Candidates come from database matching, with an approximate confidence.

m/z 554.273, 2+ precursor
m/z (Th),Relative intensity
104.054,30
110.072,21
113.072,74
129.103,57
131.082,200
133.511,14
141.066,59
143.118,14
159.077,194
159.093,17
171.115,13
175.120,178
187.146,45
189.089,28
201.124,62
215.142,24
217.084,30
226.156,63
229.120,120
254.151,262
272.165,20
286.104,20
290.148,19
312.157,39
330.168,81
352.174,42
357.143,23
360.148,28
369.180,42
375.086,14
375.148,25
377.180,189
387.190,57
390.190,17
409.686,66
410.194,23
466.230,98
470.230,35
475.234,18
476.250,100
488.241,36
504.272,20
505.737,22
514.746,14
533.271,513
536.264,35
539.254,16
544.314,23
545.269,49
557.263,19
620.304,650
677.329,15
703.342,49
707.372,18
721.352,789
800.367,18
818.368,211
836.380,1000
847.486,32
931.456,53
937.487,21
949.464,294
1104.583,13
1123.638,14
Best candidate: GTLDTSGVSDR
Assignment confidence: 0.99
Calculated mass: 1106.5204 Da
Explained intensity: 89%
Protein match: Small ribosomal subunit protein uS12 (rpsL, A0A4P6HSS4)
Protein positions: 100-110
Observed mass: 1106.531 Da
Stretches of unproven order: G1-T2
Fragment annotation: 175.120 = y1 | 290.148 = y2 | 377.180 = y3 | 476.250 = y4 | 533.271 = y5 | 620.304 = y6 | 721.352 = y7 | 836.380 = y8 | 949.464 = y9 | 475.234 = y9(2+) | 159.077 = b2 | 272.165 = b3 | 387.190 = b4 | 488.241 = b5 | 703.342 = y7-H2O | 352.174 = y7-H2O(2+) | 818.368 = y8-H2O | 409.686 = y8-H2O(2+) | 931.456 = y9-H2O | 466.230 = y9-H2O(2+) | 141.066 = b2-H2O | 254.151 = b3-H2O | 369.180 = b4-H2O | 470.230 = b5-H2O | 557.263 = b6-H2O | 131.082 = a2 | 545.269 = prec-H2O(2+) | 187.146 = int(TL-CO) | 189.089 = int(TS) | 201.124 = int(LD-CO) | 215.142 = int(TL) | 217.084 = int(DT) | 229.120 = int(LD) | 312.157 = int(TLD-H2O) | 330.168 = int(TLD)

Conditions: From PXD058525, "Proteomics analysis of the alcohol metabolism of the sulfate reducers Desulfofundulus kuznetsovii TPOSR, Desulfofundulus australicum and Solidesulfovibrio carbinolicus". Experimental condition: material: cells; genotype: wild type; treatment: electron donor: ethanol; dose: 20 mM; medium: sulfate basal medium with cobalt and vitamin B12; time: mid-exponential phase. The protein sample was treated with trypsin for digestion. Spectra were recorded on Orbitrap Exploris 480 using HCD fragmentation.